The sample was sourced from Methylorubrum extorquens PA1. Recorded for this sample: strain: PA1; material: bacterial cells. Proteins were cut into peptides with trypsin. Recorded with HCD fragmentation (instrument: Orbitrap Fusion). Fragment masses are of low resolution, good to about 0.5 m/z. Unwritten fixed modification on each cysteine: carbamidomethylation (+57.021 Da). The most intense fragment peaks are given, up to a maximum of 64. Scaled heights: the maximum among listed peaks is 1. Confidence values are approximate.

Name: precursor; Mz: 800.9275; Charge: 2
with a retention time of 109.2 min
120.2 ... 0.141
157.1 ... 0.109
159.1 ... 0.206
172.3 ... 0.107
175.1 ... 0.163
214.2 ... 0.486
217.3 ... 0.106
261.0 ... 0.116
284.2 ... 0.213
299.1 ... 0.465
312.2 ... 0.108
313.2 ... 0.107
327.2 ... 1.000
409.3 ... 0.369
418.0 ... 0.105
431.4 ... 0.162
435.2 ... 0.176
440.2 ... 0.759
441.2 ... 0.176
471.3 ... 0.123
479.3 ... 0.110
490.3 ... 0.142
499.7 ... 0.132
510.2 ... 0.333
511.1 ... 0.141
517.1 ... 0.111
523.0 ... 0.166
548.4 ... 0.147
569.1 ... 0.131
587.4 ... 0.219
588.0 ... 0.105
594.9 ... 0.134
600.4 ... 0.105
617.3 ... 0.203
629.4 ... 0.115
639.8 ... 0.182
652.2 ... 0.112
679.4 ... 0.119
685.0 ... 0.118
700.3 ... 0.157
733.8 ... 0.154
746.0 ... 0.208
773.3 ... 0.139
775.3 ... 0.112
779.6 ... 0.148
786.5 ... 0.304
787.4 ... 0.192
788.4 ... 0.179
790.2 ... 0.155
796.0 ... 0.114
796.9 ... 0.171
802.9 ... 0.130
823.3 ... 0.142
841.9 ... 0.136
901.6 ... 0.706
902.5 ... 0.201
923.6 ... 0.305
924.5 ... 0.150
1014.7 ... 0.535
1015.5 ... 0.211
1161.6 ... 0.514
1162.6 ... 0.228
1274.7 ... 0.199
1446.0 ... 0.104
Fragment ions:
175.1	y1+ +R
312.2	y2+ +H
409.3	y3+ +P
510.2	y4+ +T
786.5	y6+ +FE
901.6	y7+ +D
1014.7	y8+ +I
1161.6	y9+ +F
1274.7	y10+ +L
157.1	b1+ +(carb)-I
214.2	b2+ +G
327.2	b3+ +L
440.2	b4+ +L
587.4	b5+ +F
299.1	a3+
120.2	F immonium
441.2	b4+ isotope
511.1	y4+ isotope
787.4	y6+ isotope
902.5	y7+ isotope
1015.5	y8+ isotope
1162.6	y9+ isotope
Sequence: (carb)-IGLLFIDFETPHR (prob. 90%)
PTMs: carbamylation on the N-terminus; Molecular formula: C75H113N19O20; Share of listed intensity explained: 56%; Backbone bonds with an ion: 11 of 12; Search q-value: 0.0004; Residues the ladder does not order: F8-E9